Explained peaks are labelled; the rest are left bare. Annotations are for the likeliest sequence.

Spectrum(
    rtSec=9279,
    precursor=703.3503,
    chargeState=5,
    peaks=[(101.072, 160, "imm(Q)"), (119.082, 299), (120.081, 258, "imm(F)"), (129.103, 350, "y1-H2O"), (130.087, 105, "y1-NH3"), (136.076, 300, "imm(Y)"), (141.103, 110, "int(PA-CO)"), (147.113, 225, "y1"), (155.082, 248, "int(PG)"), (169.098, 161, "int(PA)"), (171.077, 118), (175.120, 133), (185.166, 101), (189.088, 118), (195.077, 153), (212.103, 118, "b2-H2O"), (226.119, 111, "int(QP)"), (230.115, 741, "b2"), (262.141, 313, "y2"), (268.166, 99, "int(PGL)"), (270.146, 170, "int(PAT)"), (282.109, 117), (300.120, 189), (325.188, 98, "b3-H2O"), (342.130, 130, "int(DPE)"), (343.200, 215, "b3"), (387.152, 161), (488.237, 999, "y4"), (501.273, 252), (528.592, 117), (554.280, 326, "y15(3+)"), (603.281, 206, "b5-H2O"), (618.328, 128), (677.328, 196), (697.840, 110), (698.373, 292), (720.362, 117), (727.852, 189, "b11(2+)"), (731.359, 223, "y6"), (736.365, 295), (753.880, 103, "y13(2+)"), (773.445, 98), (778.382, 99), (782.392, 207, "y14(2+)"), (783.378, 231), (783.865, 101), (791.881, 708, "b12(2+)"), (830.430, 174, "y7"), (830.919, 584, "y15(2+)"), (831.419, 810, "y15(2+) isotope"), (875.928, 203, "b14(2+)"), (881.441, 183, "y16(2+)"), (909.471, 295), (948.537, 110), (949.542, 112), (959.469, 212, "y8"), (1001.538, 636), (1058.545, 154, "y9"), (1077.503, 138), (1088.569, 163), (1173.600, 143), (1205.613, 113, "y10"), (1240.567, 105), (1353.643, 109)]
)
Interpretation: TQLYDKQREEYQPATPGLGMFVEVKDPEDK via the M+1 peak
Confidence: probable, 90%
Modifications: none | Formula: C155H239N39O52S | Protein match: Transmembrane emp24 domain-containing protein 9 (TMED9, Q9BVK6) | Position in protein: 66-95 | Organism: Homo sapiens | Observed mass: 3511.715 Da (M+1 peak)

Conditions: The sample was taken from Homo sapiens. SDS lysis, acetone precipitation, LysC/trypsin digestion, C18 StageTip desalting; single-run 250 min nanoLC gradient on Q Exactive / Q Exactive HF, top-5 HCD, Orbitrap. Digest: trypsin. Fragmentation was carried out by HCD.